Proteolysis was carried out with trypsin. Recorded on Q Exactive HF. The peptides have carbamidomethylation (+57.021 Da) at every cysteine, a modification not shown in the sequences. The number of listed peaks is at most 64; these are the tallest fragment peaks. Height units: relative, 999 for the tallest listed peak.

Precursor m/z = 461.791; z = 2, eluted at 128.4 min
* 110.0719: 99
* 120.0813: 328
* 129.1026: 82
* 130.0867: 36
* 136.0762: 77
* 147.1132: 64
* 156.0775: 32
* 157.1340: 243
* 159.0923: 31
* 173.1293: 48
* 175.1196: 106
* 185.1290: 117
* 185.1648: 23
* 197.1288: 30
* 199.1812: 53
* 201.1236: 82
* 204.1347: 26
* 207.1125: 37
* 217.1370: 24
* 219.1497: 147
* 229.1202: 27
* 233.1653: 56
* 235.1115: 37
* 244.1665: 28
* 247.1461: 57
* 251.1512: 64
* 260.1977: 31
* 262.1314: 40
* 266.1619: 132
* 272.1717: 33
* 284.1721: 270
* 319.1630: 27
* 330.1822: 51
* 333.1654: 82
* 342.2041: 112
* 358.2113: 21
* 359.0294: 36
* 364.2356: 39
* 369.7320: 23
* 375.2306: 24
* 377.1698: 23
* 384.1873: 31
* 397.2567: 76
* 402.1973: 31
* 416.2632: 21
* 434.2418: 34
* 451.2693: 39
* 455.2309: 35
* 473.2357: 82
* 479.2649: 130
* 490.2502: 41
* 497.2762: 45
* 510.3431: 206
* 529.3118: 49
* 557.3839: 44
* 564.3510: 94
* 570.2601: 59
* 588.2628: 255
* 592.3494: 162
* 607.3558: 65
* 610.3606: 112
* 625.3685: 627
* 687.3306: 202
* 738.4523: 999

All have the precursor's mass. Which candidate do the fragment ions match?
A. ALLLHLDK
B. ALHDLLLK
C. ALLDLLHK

C

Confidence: 0.99
What each peak is:
147.1132,y1
284.1721,y2
397.2567,y3
510.3431,y4
625.3685,y5
738.4523,y6
369.7320,y6 2+
185.1290,b2
129.1026,y1-H2O
130.0867,y1-NH3
266.1619,y2-H2O
607.3558,y5-H2O
157.1340,a2
201.1236,internal LD-CO
229.1202,internal LD
251.1512,internal LH
342.2041,internal LLD
364.2356,internal LLH
479.2649,internal DLLH
110.0719,Imm-H